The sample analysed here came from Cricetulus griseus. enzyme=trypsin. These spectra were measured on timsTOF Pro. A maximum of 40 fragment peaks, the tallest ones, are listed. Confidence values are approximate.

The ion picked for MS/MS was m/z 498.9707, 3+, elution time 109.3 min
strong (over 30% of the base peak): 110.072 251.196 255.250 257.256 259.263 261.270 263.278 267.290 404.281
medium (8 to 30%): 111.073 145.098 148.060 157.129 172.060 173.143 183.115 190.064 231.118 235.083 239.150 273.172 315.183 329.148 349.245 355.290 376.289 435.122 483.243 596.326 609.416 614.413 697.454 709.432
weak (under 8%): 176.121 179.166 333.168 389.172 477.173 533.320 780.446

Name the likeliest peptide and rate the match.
{"[TMTpro]-VPLTALLNHGR": 0.98}

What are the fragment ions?
483.243 = y4 | 596.326 = y5 | 780.446 = y7 | 404.281 = b1 | 614.413 = b3 | 697.454 = b4-H2O | 376.289 = a1 | 110.072 = imm H

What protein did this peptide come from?
TRIO and F-actin binding protein (Triobp, A0A8C2MDZ2), residues 1670 to 1680.

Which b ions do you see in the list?
b1 and b3.

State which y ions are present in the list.
y4, y5 and y7.

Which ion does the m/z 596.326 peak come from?
m/z 596.326 is identified as y5, representing the last 5 residues (LNHGR), charge 1+.